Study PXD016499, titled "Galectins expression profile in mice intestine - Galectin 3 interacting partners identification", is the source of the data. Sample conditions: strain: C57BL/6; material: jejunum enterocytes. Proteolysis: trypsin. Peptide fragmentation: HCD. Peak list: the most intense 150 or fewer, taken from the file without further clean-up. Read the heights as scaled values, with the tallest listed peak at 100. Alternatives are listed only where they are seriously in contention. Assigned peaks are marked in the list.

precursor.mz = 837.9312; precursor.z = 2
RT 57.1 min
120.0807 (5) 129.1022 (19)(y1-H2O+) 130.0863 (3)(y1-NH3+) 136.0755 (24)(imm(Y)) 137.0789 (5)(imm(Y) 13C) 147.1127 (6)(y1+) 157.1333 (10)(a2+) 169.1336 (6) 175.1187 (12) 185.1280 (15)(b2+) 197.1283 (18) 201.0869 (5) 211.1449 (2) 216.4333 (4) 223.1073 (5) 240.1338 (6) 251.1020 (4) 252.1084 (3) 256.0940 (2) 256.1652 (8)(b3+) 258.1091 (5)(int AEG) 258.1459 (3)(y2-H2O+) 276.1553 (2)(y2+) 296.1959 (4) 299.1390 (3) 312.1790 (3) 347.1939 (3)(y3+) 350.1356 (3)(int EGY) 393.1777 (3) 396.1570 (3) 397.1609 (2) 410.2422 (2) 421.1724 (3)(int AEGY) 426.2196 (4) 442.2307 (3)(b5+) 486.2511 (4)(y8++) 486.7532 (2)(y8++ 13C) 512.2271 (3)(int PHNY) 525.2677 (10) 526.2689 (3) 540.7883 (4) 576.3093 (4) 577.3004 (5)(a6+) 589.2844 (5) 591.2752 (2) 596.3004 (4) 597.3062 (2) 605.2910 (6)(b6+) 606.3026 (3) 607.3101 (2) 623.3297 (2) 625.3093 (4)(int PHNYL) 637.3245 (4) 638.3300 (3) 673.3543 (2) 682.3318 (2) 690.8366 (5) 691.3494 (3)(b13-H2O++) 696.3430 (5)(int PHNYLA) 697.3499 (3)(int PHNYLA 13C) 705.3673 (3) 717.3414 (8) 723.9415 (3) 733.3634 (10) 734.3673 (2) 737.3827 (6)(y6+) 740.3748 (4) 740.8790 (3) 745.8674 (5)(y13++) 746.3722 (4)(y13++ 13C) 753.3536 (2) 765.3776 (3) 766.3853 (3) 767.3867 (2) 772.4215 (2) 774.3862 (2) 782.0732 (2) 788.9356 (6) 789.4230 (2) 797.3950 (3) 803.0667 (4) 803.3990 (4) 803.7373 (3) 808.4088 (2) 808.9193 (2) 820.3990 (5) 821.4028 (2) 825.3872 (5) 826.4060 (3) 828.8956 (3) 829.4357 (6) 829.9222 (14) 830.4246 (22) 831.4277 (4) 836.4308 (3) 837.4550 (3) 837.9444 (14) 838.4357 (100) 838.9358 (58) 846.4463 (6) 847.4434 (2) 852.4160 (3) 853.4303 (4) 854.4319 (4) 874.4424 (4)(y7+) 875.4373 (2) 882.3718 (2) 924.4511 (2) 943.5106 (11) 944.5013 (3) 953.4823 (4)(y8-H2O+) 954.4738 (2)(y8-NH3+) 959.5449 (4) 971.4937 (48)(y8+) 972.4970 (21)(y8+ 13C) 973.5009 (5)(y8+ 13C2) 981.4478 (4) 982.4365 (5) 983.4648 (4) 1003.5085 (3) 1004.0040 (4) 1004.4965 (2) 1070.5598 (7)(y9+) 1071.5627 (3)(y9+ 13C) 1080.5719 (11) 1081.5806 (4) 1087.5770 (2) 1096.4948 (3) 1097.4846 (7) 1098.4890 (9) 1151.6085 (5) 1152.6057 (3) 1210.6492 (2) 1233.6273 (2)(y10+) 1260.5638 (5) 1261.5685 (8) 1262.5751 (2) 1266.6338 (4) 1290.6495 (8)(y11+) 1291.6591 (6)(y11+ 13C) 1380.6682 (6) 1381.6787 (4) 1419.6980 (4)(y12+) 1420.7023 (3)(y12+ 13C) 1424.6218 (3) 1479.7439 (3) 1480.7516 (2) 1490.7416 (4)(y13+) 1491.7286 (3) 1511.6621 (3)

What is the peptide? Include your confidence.
1) ALAEGYVPHNYLAEK (very strong, 99%)